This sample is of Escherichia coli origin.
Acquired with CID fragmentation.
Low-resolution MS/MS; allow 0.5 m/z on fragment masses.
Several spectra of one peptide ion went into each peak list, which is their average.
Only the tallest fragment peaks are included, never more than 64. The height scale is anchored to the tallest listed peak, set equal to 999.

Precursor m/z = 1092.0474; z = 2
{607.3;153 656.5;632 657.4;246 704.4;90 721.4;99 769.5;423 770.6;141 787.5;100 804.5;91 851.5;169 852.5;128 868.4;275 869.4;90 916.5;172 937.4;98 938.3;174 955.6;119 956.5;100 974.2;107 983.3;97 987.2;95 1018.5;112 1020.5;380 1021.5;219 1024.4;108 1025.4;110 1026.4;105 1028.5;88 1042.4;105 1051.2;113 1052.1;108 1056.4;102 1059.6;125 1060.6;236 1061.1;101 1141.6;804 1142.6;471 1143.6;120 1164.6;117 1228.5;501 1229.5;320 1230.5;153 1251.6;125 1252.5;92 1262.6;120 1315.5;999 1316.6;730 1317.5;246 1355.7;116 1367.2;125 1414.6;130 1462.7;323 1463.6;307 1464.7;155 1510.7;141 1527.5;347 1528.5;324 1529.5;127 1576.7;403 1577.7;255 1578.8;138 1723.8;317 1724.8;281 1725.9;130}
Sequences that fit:
* M(+15.99)AQIFNFSSGPAM(+15.99)LPAEVLK [almost certain]
Modified residues: oxidation on M1 and oxidation on M13 | Calculated monoisotopic mass: 2182.0802 Da | Explained intensity: 72% | Bonds covered: 11 of 19 | Protein match: Phosphoserine aminotransferase (serC, P23721) | Position in protein: 1-20 | Species: Escherichia coli | Residues the ladder does not order: Q3-I4, G10-A12, P15-K20
Assigned peaks: 607.3 [b5] | 656.5 [y6] | 657.4 [y6 M+1] | 704.4 [b6-NH3] | 721.4 [b6] | 769.5 [y7] | 770.6 [y7 M+1] | 851.5 [b7-NH3] | 868.4 [b7] | 869.4 [b7 M+1] | 916.5 [y8] | 937.4 [b8-H2O] | 938.3 [b8-NH3] | 955.6 [b8] | 983.3 [y18++] | 1018.5 [y19++] | 1024.4 [b9-H2O] | 1025.4 [b9-NH3] | 1042.4 [b9] | 1141.6 [y11] | 1142.6 [y11 M+1] | 1228.5 [y12] | 1229.5 [y12 M+1] | 1315.5 [y13] | 1316.6 [y13 M+1] | 1414.6 [b13] | 1462.7 [y14] | 1463.6 [y14 M+1] | 1510.7 [b14-NH3] | 1527.5 [b14] | 1528.5 [b14 M+1] | 1576.7 [y15] | 1577.7 [y15 M+1] | 1723.8 [y16] | 1724.8 [y16 M+1]